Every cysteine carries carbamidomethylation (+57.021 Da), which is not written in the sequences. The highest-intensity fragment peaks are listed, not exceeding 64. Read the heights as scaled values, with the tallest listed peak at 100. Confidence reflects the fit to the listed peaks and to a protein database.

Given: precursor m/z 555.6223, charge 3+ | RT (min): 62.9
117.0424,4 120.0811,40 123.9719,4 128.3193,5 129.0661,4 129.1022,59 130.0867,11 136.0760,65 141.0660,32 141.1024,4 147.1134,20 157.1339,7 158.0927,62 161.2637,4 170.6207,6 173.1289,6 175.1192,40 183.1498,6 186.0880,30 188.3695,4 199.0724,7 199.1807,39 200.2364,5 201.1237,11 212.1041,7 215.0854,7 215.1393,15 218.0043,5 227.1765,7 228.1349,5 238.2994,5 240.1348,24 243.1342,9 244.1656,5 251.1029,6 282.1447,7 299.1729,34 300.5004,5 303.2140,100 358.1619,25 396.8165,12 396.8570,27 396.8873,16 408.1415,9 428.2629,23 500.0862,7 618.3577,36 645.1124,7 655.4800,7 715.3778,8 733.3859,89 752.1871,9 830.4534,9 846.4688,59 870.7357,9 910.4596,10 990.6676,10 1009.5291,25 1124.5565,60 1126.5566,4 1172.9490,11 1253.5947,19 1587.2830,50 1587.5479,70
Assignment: NALIEDYIDSLDKR (confidence 99%)
Mods: none
Formula: C72H117N19O26
Error: +2.0 ppm
Intensity explained: 57%
Backbone bonds with an ion: 10 of 13
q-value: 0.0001
Stretches of unproven order: N1-A2, S10-D12
Fragment ions:
y2 303.2140
y6 733.3859
imm(Y) 136.0760
a2 158.0927
y9 1124.5565
y7 846.4688
y1 175.1192
internal LI-CO 199.1807
y5 618.3577
b3 299.1729
b2 186.0880
internal IED 358.1619
y8 1009.5291
y10 1253.5947
internal IE-CO 215.1393
internal SL 201.1237
internal EDY 408.1415
internal IE 243.1342
y6-H2O 715.3778
b3-NH3 282.1447
internal LI 227.1765
internal SL-CO 173.1289

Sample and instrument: The sample derives from Schistosoma mansoni. The sample: material: esophageal fragment; time: adult, 45 days after mouse infection. The protease used was trypsin.